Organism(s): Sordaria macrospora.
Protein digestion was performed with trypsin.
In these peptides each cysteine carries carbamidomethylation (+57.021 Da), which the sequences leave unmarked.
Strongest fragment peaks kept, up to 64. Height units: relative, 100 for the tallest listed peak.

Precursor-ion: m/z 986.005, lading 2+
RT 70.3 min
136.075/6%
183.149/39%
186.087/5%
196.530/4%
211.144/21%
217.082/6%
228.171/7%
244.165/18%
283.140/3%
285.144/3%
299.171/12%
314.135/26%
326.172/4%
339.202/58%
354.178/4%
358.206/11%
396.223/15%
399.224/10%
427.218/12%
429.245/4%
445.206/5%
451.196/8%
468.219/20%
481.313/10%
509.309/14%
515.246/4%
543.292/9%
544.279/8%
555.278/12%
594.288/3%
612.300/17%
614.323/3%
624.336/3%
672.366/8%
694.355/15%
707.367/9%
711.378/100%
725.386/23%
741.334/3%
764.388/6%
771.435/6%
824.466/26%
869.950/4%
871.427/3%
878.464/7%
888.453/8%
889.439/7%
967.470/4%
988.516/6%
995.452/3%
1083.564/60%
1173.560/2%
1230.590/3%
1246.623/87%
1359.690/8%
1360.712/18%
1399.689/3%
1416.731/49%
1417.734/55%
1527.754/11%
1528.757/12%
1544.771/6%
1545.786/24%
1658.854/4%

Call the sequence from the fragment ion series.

The precursor m/z of 986.005 at charge 2+ translates to a neutral mass of 1969.995 Da.

For the y series, read from the C-terminus and start from water plus a proton (19.018):
y2 244.165: +225.147 = perhaps K + P (order unknown)
y3 358.206: +114.041 = N
y4 429.245: +71.039 = A
y5 543.292: +114.047 = N
y6 614.323: +71.031 = A
y7 711.378: +97.055 = P
y8 824.466: +113.088 = L/I
y10 1083.564: +259.098 = perhaps C(+57.02) + V, or M + Q (order unknown)
y11 1246.623: +163.059 = Y
y12 1359.690: +113.067 = L/I
y13 1416.731: +57.041 = G
y14 1544.771: +128.040 = Q
MH+ minus the last y ion: 426.23 = an unread stretch

Reading from the N-terminal end, the b series starts at a proton (1.007):
b2 217.082: +216.075 = perhaps D + T, or E + S (order unknown)
b3 314.135: +97.053 = P
b4 427.218: +113.083 = L/I
b5 555.278: +128.060 = Q
b6 612.300: +57.022 = G
b7 725.386: +113.086 = L/I
b8 888.453: +163.067 = Y

So far the sequence reads {216.075}PLQGLY{259.098}LPANAN{225.147}, with masses in place of the unread parts. L stands for leucine or isoleucine, which have the same mass.

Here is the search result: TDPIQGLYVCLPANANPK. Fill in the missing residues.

The gap of 216.075 is TD, calculated 216.075.
The gap of 259.098 is VC(cam), calculated 259.099.
The gap of 225.147 is PK, calculated 225.148.
Calculated mass 1969.993 Da; observed 1969.995 Da.

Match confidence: 99%
Annotation: y2 244.165, y3 358.206, y4 429.245, y5 543.292, y6 614.323, y7 711.378, y8 824.466, y10 1083.564, y11 1246.623, y12 1359.690, y13 1416.731, y14 1544.771, b2 217.082, b3 314.135, b4 427.218, b5 555.278, b6 612.300, b7 725.386, b8 888.453, y7-NH3 694.355, y9-NH3 967.470, y13-NH3 1399.689, y14-NH3 1527.754, y14-NH3 2+ 764.388, b6-H2O 594.288, b7-H2O 707.367, b8-NH3 871.427, a4 399.224, int(PI-CO) 183.149, int(QG) 186.087, int(PI) 211.144, int(PAN) 283.140, int(IQG) 299.171, int(DPI) 326.172, int(PIQ) 339.202, int(PANA) 354.178, int(PIQG) 396.223, int(PANAN) 468.219, int(PIQGL) 509.309, int(PIQGLY) 672.366, Imm-Y 136.075, y13 isotope 1417.734, y14-NH3 isotope 1528.757